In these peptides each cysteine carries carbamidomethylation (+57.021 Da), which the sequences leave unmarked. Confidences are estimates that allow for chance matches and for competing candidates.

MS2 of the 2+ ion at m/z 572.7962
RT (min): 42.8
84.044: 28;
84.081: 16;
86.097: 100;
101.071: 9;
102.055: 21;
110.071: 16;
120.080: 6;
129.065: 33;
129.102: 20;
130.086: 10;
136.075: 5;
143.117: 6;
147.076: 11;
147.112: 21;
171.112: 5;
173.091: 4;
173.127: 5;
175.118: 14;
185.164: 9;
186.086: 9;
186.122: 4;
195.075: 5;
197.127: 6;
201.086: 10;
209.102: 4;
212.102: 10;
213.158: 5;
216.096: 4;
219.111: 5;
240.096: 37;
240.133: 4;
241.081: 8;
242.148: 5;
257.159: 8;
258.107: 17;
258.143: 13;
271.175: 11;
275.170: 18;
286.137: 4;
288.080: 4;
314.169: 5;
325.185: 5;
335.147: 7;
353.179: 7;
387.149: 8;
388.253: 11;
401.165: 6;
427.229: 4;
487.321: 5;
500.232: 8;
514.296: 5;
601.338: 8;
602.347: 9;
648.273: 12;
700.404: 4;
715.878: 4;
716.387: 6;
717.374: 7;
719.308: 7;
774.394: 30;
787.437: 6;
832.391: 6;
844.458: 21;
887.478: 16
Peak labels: {"immonium E-H2O": 84.044, "immonium K-NH3": 84.081, "immonium L/I": 86.097, "immonium Q": 101.071, "a1": 102.055, "y1-H2O": 129.102, "y1-NH3": 130.086, "int. LG-CO": 143.117, "y1": 147.112, "int. LG": 171.112, "int. VI-CO": 185.164, "int. VI": 213.158, "b2-H2O": 240.096, "b2-NH3": 241.081, "int. QL": 242.148, "y2-H2O": 257.159, "b2": 258.107, "y2-NH3": 258.143, "y2": 275.170, "int. LGD": 286.137, "int. GDD": 288.080, "b3-H2O": 353.179, "int. GDDV": 387.149, "y3": 388.253, "int. LGDD": 401.165, "y4": 487.321, "y5": 602.347, "y6": 717.374, "y7": 774.394, "y8": 887.478}
Putative IDs:
  EQLGDDVIQK (99%)
Modified residues: none | Chemical formula: C48H81N13O19 | Calculated mass: 1143.5772 Da | Matched intensity: 63% | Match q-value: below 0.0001 | Protein: Phosphomannomutase (PMM2, A0A671UVY5) | Location: 57-66 | Species: Sparus aurata | Precursor neutral mass: 1143.578 Da

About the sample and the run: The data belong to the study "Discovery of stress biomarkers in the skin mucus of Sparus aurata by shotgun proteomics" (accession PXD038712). Source organism: Sparus aurata. Peptides were produced with trypsin as the protease. MS/MS acquired on Q Exactive.